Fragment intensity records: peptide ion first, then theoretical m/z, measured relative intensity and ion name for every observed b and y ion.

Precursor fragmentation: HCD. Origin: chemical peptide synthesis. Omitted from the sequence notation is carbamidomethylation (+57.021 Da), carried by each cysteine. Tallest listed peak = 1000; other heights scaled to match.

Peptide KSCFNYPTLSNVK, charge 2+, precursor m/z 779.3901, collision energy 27
(147.11, 219) y1
(216.13, 96) b2
(246.18, 170) y2
(360.22, 115) y3
(376.16, 72) b3
(447.26, 252) y4
(523.23, 114) b4
(556.27, 37) b9++
(560.34, 92) y5
(599.78, 32) b10++
(637.28, 82) b5
(656.80, 30) b11++
(661.39, 44) y6
(671.83, 58) y11++
(706.34, 183) b12++
(715.34, 54) y12++
(758.44, 1000) y7
(800.34, 389) b6
(897.39, 38) b7
(921.50, 313) y8
(998.44, 104) b8
(1035.55, 257) y9
(1111.52, 188) b9
(1182.62, 234) y10
(1198.56, 124) b10
(1312.60, 201) b11
(1342.65, 209) y11
(1411.67, 222) b12
(1429.68, 395) y12

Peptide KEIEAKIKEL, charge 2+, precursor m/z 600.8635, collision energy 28
(132.10, 68) y1
(258.14, 167) b2
(261.14, 90) y2
(371.23, 200) b3
(389.24, 241) y3
(470.79, 398) b8++
(472.29, 78) y8++
(502.32, 161) y4
(535.32, 1000) b9++
(536.82, 95) y9++
(571.31, 104) b5
(630.42, 89) y5
(699.40, 290) b6
(701.46, 255) y6
(812.49, 590) b7
(830.50, 400) y7
(940.58, 204) b8
(943.58, 851) y8
(1072.62, 602) y9

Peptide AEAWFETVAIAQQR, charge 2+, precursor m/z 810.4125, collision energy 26
(175.12, 75) y1
(201.09, 173) b2
(272.12, 362) b3
(303.18, 96) y2
(431.24, 244) y3
(458.20, 234) b4
(502.27, 697) y4
(581.81, 25) y10++
(605.27, 170) b5
(615.36, 418) y5
(674.85, 80) y11++
(686.39, 1000) y6
(734.31, 125) b6
(785.46, 386) y7
(835.36, 86) b7
(886.51, 622) y8
(934.43, 91) b8
(1005.47, 136) b9
(1015.55, 781) y9
(1118.55, 26) b10
(1162.62, 813) y10
(1189.59, 16) b11
(1348.70, 100) y11
(1419.74, 36) y12